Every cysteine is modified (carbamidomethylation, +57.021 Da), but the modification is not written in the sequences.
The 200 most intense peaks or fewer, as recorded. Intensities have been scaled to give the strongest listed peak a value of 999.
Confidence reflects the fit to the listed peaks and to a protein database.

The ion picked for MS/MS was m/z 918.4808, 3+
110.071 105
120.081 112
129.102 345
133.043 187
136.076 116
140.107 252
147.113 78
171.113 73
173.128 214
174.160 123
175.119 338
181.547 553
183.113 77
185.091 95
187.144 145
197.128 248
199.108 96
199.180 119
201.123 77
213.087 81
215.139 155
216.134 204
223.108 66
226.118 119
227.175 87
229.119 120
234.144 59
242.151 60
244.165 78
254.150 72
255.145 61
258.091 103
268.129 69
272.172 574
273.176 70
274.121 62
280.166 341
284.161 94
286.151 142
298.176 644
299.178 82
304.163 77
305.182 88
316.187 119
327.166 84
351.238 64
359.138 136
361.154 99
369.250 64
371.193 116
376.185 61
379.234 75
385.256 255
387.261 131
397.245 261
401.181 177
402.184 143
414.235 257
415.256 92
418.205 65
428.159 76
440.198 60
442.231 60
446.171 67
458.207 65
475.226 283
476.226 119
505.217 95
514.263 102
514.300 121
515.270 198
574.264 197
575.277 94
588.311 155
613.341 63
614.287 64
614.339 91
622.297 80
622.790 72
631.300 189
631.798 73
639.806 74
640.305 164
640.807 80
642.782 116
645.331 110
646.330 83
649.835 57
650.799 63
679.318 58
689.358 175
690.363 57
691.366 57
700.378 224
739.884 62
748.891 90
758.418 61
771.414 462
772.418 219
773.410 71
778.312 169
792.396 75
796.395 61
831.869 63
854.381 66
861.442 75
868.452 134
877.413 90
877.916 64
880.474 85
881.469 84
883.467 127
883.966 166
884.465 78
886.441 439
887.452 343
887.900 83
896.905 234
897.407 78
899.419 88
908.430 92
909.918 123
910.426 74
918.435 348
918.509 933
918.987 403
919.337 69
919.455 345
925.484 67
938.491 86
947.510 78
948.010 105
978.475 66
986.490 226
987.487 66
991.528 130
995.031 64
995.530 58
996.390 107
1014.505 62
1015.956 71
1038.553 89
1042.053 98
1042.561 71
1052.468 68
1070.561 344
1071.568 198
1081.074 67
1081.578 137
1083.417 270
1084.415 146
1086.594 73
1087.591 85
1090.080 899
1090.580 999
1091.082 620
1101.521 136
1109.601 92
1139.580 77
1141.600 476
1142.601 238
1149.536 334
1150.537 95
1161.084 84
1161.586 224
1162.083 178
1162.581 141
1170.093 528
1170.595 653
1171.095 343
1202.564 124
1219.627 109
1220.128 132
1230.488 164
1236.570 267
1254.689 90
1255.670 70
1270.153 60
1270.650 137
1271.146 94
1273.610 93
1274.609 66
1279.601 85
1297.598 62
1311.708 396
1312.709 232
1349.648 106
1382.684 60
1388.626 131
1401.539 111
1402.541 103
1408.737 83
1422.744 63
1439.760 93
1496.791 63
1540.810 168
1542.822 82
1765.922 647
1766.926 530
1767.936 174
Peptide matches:
1. LTTVCPTSKPQTQGLAK(+56.03)DAWEIPR | probable, 90%
Modifications: propionylation on K17
Calculated mass: 2752.4218 Da
Intensity explained: 52%
Cleavages seen: 19 of 23
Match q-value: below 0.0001
Protein: Proto-oncogene tyrosine-protein kinase Src (SRC, P12931)
Location: 244-267
Protein's organism: Homo sapiens
Measured neutral mass: 2752.421 Da
Fragment annotation:
133.043 → imm. C(cam)
171.113 → internal GL
173.128 → internal TV-CO
175.119 → y1
183.113 → internal TV-H2O
187.144 → a2
197.128 → b2-H2O
199.108 → internal PT
201.123 → internal TV
215.139 → b2
216.134 → internal SK
226.118 → internal PQ
242.151 → internal GLA
255.145 → y2-NH3
258.091 → internal CP
272.172 → y2
273.176 → y2 13C
298.176 → b3-H2O
299.178 → b3-H2O 13C
316.187 → b3
327.166 → internal PQT
359.138 → internal CPT
361.154 → internal TVC
369.250 → internal LAK(+56.03)
371.193 → internal AK(+56.03)D
385.256 → y3
387.261 → a4
397.245 → b4-H2O
414.235 → internal PTSK
415.256 → b4
442.231 → internal AK(+56.03)DA
446.171 → internal CPTS
458.207 → internal TVCP
514.300 → y4
700.378 → y5
771.414 → y6
772.418 → y6 13C
883.467 → y15 2+
883.966 → y15 2+ 13C
884.465 → y15 2+ 13C2
886.441 → y7
887.452 → y7 13C
947.510 → y16 2+
948.010 → y16 2+ 13C
1070.561 → y8
1071.568 → y8 13C
1081.074 → y19-H2O 2+
1081.578 → y19-H2O 2+ 13C
1090.080 → y19 2+
1090.580 → y19 2+ 13C
1091.082 → y19 2+ 13C2
1141.600 → y9
1142.601 → y9 13C
1161.084 → y20-H2O 2+
1161.586 → y20-NH3 2+
1162.083 → y20-NH3 2+ 13C
1162.581 → y20-NH3 2+ 13C2
1170.093 → y20 2+
1170.595 → y20 2+ 13C
1171.095 → y20 2+ 13C2
1219.627 → y21 2+
1220.128 → y21 2+ 13C
1254.689 → y10
1270.153 → y22 2+
1270.650 → y22 2+ 13C
1271.146 → y22 2+ 13C2
1311.708 → y11
1312.709 → y11 13C
1422.744 → y12-NH3
1439.760 → y12
1540.810 → y13
1765.922 → y15
1766.926 → y15 13C
1767.936 → y15 13C2

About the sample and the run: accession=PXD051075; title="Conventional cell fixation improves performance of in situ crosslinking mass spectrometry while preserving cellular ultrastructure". Organisms in this study: Escherichia coli and Homo sapiens. Protein cleavage by trypsin. Instrument used: Orbitrap Eclipse. Fragmentation used: HCD.